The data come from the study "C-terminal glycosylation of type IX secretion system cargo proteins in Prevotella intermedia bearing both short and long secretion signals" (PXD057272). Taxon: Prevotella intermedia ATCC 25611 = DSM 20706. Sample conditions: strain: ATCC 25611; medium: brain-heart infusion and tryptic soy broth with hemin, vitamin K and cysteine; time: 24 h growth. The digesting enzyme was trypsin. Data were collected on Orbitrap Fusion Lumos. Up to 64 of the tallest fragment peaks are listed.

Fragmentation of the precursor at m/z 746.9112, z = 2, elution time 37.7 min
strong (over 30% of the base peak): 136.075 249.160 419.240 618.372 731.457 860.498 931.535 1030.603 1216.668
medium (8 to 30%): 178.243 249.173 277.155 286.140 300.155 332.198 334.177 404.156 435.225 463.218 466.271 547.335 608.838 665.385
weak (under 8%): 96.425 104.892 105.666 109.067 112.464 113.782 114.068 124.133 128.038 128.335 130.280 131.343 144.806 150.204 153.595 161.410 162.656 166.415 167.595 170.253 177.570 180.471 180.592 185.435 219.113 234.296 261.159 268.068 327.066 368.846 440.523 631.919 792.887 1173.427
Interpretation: YIGEVAEIAKPFR
Probability correct: 99%
Could also be: n/a
Modified residues: none
Elemental formula: C70H109N17O19
Calculated mass: 1491.8086 Da
Intensity explained: 72%
Observed mass: 1491.808 Da
Stretches of unproven order: P11-R13
Peak annotations: 136.075 immonium Y, 249.160 a2, 277.155 b2, 286.140 int. GEV, 300.155 int. IGE, 334.177 b3, 419.240 y3, 435.225 a4, 463.218 b4, 466.271 y8^2, 547.335 y4, 608.838 y11^2, 618.372 y5, 665.385 y12^2, 731.457 y6, 860.498 y7, 931.535 y8, 1030.603 y9, 1216.668 y11